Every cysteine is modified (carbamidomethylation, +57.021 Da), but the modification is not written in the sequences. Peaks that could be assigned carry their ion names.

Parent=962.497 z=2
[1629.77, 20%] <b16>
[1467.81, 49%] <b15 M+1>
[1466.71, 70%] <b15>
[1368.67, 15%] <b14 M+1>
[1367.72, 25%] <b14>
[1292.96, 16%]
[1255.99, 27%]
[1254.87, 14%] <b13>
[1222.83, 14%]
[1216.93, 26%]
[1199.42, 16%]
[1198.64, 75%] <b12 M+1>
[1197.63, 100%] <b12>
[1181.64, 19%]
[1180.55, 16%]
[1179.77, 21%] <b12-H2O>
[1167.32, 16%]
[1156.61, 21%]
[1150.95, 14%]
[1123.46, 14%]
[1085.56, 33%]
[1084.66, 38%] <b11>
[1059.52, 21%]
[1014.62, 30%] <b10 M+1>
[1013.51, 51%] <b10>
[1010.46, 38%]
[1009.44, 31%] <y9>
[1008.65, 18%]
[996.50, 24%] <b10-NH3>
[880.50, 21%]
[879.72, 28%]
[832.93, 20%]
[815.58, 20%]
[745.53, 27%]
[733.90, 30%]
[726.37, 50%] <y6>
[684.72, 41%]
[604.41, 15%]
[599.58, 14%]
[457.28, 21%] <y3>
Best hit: DAGINTDNIVALGLVYQF via the M+1 peak - 90%
Modifications: none
Organism: Escherichia coli
Precursor neutral mass: 1922.979 Da (M+1 peak)
Order not shown by the fragments: D1-I9, Q17-F18

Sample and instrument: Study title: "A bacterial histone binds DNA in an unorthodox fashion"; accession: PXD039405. Sample conditions: organism: Bdellovibrio bacteriovorus; material: cells; extract: sucrose gradient top fraction (soluble cytosolic proteins); method: LTQ Orbitrap Velos, CID, 120 min stepped gradient. The protease here was trypsin. Precursor fragmentation: CID. Fragment tolerance: 0.5 m/z.